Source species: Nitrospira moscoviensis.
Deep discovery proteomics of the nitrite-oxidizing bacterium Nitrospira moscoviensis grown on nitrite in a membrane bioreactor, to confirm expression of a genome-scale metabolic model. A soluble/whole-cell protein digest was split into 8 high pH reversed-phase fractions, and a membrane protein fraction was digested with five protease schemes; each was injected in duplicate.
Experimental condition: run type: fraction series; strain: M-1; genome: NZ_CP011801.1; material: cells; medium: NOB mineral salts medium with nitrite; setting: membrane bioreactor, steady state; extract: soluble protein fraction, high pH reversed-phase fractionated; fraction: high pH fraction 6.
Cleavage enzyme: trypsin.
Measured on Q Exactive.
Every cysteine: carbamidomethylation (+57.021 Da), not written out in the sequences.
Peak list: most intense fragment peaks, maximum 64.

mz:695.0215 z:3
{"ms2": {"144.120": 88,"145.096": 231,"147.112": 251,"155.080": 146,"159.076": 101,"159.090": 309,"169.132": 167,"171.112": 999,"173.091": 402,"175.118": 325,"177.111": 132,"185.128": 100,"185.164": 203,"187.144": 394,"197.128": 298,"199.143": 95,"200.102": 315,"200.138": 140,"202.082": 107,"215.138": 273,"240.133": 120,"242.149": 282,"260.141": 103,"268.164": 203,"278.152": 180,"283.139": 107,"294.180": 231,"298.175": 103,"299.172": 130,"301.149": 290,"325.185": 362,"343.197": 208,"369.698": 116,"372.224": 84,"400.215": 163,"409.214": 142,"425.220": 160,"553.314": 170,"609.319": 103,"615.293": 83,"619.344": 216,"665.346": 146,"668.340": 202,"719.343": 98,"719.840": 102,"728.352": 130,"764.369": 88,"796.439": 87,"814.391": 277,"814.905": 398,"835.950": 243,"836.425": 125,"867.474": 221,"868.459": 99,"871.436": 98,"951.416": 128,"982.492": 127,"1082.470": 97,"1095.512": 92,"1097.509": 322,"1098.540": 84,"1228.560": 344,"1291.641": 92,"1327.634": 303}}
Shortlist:
1) GLATITAQVMDDAKDKFMK | very high, 99%
Formula: C90H151N23O29S2; Calculated mass: 2082.0489 Da; Precursor mass error: -3.0 ppm; Bonds covered: 15 of 18; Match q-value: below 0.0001; Protein: Light-independent protochlorophyllide reductase subunit B-like C-terminal domain-containing protein (NITMOv2_0340, A0A0K2G743); Protein positions: 230-248; Species: Nitrospira moscoviensis
Matched peaks: 147.112 [y1]; 278.152 [y2]; 425.220 [y3]; 553.314 [y4]; 668.340 [y5]; 796.439 [y6]; 867.474 [y7]; 982.492 [y8]; 1228.560 [y10]; 1327.634 [y11]; 728.352 [y12 2+]; 814.391 [y14 2+]; 171.112 [b2]; 242.149 [b3]; 343.197 [b4]; 260.141 [y2-H2O]; 719.343 [y12-H2O 2+]; 719.840 [y12-NH3 2+]; 325.185 [b4-H2O]; 283.139 [int TAQ-H2O]; 299.172 [int AQV]; 301.149 [int TAQ]; 372.224 [int KDK]; 400.215 [int TAQV]